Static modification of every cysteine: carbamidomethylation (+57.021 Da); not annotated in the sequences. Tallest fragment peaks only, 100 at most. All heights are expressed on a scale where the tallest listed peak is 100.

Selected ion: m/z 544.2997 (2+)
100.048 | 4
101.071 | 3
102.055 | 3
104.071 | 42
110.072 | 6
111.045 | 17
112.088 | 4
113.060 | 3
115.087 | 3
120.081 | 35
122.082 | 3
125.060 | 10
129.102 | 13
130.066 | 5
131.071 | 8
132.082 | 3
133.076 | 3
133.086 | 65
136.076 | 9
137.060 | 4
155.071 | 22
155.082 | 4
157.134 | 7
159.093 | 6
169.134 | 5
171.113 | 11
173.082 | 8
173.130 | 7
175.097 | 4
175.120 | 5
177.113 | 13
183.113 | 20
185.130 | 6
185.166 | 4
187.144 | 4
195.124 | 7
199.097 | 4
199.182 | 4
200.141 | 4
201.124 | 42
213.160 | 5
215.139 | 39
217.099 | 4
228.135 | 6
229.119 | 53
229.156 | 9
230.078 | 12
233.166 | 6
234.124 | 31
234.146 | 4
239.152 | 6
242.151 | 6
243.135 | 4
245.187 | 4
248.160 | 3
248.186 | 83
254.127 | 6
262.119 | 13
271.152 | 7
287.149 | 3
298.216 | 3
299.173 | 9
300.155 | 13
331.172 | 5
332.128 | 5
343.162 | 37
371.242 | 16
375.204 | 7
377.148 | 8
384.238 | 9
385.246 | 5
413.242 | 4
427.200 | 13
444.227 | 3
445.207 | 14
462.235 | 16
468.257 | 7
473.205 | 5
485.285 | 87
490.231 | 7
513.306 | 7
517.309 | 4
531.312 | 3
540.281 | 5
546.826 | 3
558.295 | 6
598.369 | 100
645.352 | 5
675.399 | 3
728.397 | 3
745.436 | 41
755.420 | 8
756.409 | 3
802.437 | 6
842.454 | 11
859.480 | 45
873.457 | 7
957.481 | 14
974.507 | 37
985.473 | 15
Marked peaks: 112.088 (imm. R-NH3); 120.081 (imm. F); 200.141 (internal IN-CO); 201.124 (a2); 215.139 (y2); 228.135 (internal IN); 229.119 (b2); 230.078 (internal DN); 234.124 (internal NF-CO); 262.119 (internal NF); 271.152 (internal NR); 343.162 (b3); 371.242 (y3); 375.204 (internal NFI); 377.148 (internal DNF); 384.238 (internal INR); 462.235 (a4); 468.257 (y4-NH3); 473.205 (b4-NH3); 485.285 (y4); 490.231 (b4); 598.369 (y5); 745.436 (y6); 842.454 (y7-NH3); 859.480 (y7); 873.457 (b7); 957.481 (y8-NH3); 974.507 (y8)
Possible identities: {"LDNFINRPV": "99%"}
Elemental formula: C49H78N14O14; Matched intensity: 53%; Bonds covered: 7 of 8; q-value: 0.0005; From protein: Bifunctional ligase/repressor BirA (birA, P06709); Protein positions: 268-276; Observed mass: 1086.585 Da; Peptide ends: one end was not made by the enzyme

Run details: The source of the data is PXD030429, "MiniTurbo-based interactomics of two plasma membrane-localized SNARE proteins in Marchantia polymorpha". Material from Marchantia polymorpha was analysed. Digested with trypsin. Note that the data were acquired on Q Exactive with HCD fragmentation.